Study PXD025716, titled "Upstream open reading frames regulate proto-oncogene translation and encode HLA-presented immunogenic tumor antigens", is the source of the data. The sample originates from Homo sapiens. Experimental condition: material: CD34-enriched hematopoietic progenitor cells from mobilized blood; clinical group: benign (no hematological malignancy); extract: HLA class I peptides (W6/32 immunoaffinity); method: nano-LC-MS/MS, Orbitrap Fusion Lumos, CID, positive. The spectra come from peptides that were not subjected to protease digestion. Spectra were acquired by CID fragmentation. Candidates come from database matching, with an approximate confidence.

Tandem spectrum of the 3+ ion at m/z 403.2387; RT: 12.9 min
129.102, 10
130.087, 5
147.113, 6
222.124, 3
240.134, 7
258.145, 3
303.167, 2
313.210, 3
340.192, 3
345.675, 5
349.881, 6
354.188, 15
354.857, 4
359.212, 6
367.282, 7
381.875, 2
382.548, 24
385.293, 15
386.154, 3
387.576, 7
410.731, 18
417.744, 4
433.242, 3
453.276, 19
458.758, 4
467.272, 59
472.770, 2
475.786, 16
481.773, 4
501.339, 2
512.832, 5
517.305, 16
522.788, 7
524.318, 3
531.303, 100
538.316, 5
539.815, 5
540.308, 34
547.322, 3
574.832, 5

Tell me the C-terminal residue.
Lysine, i.e. K.

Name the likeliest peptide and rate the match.
RRHQELLQK
Probability: 0.99

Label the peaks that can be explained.
* 531.30 = b8^2
* 467.27 = b7^2
* 410.73 = b6^2
* 354.19 = b5^2
* 129.10 = y1-H2O
* 522.79 = b8-NH3^2
* 147.11 = y1
* 130.09 = y1-NH3
* 345.68 = b5-NH3^2
* 458.76 = b7-NH3^2
* 258.15 = y2-NH3
* 313.21 = b2
* 433.24 = b3-NH3
* 501.34 = y4

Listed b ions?
b2, b5, b6, b7 and b8.

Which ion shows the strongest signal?
The signal at m/z 531.303 is annotated b8^2: the first 8 residues (RRHQELLQ), charge 2+.